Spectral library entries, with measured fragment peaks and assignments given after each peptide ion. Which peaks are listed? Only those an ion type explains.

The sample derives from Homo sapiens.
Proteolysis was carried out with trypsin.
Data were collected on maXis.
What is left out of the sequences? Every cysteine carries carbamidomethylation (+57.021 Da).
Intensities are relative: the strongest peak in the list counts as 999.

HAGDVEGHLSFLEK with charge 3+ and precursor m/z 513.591
276.157	182	y2
348.193	153	LSF internal
393.170	196	b8-H2O²⁺
480.222	242	b5
530.277	171	y9²⁺
536.307	176	y4
609.262	477	b6
623.339	251	y5
666.285	798	b7
736.423	635	y6
803.352	513	b8
1003.462	999	b10
Confidence: near certain, 99%